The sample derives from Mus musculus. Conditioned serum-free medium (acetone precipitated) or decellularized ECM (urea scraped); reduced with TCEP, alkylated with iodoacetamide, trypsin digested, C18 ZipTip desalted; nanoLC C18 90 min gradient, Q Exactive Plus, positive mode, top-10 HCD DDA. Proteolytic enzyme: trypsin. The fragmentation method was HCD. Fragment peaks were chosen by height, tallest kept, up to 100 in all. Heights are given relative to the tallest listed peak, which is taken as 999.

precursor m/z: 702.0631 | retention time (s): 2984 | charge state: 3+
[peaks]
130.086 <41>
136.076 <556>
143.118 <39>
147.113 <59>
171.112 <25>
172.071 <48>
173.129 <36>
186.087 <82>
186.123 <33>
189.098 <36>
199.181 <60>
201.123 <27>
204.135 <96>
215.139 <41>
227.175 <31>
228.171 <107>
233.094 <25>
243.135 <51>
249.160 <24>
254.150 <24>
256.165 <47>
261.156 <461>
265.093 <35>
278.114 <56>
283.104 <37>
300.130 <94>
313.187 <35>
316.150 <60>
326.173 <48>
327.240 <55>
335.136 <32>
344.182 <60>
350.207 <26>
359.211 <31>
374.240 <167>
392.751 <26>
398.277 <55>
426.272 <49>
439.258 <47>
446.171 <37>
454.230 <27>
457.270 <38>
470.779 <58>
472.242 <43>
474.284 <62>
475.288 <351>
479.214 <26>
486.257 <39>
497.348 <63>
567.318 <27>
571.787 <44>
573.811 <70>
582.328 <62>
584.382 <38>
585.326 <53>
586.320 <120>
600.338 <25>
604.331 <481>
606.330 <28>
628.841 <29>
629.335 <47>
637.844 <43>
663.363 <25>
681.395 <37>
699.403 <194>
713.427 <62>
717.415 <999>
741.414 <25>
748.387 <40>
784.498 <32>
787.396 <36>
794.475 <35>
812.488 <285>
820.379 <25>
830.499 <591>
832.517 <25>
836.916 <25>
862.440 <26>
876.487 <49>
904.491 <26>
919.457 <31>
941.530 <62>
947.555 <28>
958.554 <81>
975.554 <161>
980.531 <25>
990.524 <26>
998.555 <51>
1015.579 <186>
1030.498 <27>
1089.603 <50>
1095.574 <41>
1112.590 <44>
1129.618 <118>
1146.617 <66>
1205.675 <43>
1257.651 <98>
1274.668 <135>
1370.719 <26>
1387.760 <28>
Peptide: VKVGLSDLYNGQILETIGGK
Match probability: 99%
Chemical formula: C94H158N24O30
Error: +4.7 ppm
Share of listed intensity explained: 82%
Backbone bonds with an ion: 17 of 19
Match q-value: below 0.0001
Organism: Mus musculus
Order not shown by the fragments: V1-K2, G4-L5
Peak assignments: y1-NH3 130.09, imm. Y 136.08, int GL-CO 143.12, y1 147.11, int GL 171.11, int NG 172.07, int LS-CO 173.13, int GQ 186.09, y2-H2O 186.12, int IL-CO 199.18, int LS 201.12, y2 204.14, int TI 215.14, int IL 227.18, b2 228.17, int LE 243.14, y3 261.16, int YN 278.11, int NGQ 300.13, int LSD 316.15, int LET-H2O 326.17, b3 327.24, int YNG 335.14, int LET 344.18, b7^2 350.21, y7^2 359.21, y4 374.24, int KVGL 398.28, y9-H2O^2 470.78, y5 475.29, int SDLY 479.21, b5 497.35, b11^2 573.81, b6 584.38, y6-H2O 586.32, y6 604.33, b12-H2O^2 628.84, b12^2 637.84, b7-H2O 681.40, b7 699.40, y7 717.42, a8 784.50, b8-H2O 794.48, b8 812.49, y8 830.50, y9-NH3 941.53, a9 947.56, y9 958.55, b9 975.55, y10-NH3 998.56, y10 1015.58, b10 1089.60, y11-NH3 1112.59, y11 1129.62, b11 1146.62, b12-NH3 1257.65, b12 1274.67, b13 1387.76